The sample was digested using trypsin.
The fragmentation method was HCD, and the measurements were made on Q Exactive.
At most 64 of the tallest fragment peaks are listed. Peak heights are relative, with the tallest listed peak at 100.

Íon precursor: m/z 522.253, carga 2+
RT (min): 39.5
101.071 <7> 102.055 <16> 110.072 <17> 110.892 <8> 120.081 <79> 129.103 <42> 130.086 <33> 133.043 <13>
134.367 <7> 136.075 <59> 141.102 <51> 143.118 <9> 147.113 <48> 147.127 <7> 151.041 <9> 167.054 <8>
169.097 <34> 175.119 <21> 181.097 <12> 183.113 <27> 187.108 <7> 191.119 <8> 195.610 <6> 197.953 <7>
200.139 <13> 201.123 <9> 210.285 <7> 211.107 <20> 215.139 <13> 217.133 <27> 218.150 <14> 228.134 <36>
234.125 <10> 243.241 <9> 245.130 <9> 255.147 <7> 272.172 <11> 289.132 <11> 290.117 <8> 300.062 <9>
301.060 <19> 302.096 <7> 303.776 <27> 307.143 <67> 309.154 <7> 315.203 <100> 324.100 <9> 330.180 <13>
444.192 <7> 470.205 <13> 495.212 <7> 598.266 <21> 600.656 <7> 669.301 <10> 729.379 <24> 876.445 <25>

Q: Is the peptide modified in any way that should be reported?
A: Yes, the following: carbamidomethylation on C8.

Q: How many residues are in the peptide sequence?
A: 9 residues long.

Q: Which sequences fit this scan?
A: INFAGAYC(cam)K, near certain, 99%

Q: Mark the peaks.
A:
| m/z | ion |
|---|---|
| 147.113 | y1 |
| 307.143 | y2 |
| 470.205 | y3 |
| 598.266 | y5 |
| 669.301 | y6 |
| 228.134 | b2 |
| 129.103 | y1-H2O |
| 130.086 | y1-NH3 |
| 289.132 | y2-H2O |
| 290.117 | y2-NH3 |
| 211.107 | b2-NH3 |
| 200.139 | a2 |
| 120.081 | immonium F |
| 133.043 | immonium C(cam) |
| 136.075 | immonium Y |